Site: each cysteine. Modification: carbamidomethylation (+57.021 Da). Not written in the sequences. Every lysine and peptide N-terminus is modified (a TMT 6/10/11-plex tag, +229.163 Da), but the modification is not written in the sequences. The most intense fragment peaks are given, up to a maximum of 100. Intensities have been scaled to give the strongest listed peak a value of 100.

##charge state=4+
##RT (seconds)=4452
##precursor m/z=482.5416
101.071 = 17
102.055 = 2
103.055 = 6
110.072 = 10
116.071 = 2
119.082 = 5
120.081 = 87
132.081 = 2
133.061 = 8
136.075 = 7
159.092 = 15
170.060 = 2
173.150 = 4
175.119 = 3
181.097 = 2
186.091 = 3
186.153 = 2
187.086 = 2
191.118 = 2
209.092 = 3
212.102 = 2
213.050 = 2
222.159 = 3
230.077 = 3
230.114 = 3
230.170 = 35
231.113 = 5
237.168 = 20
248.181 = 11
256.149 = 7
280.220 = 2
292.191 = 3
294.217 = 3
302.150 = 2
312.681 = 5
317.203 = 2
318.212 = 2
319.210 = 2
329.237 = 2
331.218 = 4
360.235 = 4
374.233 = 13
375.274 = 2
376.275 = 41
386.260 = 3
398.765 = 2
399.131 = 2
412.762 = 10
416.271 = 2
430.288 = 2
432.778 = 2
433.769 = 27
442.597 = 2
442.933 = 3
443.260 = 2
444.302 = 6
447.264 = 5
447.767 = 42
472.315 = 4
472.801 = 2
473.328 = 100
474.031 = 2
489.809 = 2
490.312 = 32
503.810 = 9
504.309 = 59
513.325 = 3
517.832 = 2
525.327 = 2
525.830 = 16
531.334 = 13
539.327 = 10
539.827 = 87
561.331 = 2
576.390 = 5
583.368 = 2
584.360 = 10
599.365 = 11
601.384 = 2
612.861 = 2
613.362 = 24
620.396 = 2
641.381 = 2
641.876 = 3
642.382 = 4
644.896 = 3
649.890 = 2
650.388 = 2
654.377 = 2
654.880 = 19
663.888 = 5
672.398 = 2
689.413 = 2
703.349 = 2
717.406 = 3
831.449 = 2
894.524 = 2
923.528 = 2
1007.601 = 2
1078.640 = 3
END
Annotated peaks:
473.328	y2
539.827	b5++
120.081	Imm-F
504.309	b4++
447.767	b3++
376.275	y1
230.170	whole tag
613.362	b6++
237.168	y2++
654.880	b7-H2O++
101.071	Imm-Q
374.233	b2++
584.360	y3-NH3
663.888	b7++
294.217	b1++
230.114	int TQ
1078.640	b5
894.524	b3
212.102	int TQ-H2O
601.384	y3
Likeliest peptide: KCFLAFTQPK
How sure: 99%
Lower-ranked matches: none in contention
Modified residues: only the fixed ones | Monoisotopic mass: 1926.1370 Da | Mass error: +0.2 ppm | Order not fixed by the main ion series: none

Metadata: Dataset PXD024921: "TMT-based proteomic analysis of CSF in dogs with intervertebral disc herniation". Organism(s): Canis lupus familiaris. The sample: material: cerebrospinal fluid; multiplexed groups: intervertebral disc herniation and healthy control, with pooled internal standard. The proteins had been digested by trypsin. Instrument | Q Exactive Plus.